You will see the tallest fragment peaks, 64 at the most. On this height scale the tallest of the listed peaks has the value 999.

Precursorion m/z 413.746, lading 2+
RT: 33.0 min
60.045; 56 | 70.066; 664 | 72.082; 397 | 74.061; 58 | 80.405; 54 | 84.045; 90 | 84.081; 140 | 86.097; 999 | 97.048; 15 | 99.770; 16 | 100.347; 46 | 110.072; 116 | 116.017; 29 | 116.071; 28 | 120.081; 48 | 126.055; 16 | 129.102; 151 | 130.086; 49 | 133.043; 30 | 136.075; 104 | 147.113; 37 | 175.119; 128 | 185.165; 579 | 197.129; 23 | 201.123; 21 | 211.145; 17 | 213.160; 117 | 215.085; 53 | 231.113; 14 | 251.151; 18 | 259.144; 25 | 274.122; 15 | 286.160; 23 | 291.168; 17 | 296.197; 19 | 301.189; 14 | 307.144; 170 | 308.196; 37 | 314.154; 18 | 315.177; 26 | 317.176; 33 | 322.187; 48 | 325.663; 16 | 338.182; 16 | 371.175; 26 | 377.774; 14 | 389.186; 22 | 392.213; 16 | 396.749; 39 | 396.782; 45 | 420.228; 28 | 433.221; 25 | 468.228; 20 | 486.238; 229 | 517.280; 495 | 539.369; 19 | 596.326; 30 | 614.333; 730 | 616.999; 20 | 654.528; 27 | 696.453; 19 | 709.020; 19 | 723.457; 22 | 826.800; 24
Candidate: VIPPLC(cam)K - 99%
Modifications: carbamidomethylation on C6
Monoisotopic mass: 825.4782 Da
Explained intensity: 73%
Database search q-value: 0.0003
From protein: Importin subunit alpha (G4LY37)
Protein positions: 415-421
Protein's organism: Schistosoma mansoni
Order not fixed by the main ion series: V1-I2
Assignments: imm. P at 70.066; imm. V at 72.082; imm. K-NH3 at 84.081; imm. L/I at 86.097; y1-H2O+ at 129.102; y1-NH3+ at 130.086; imm. C(cam) at 133.043; y1+ at 147.113; a2+ at 185.165; int(IP) at 211.145; b2+ at 213.160; y4++ at 259.144; int(LC(cam)) at 274.122; y2+ at 307.144; int(IPP) at 308.196; int(PLC(cam)) at 371.175; y3+ at 420.228; int(PPLC(cam)) at 468.228; y4+ at 517.280; y5+ at 614.333

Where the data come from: Species of origin: Schistosoma mansoni. Recorded for this sample: material: esophageal fragment; time: adult, 45 days after mouse infection. Digestion of the proteins employed trypsin.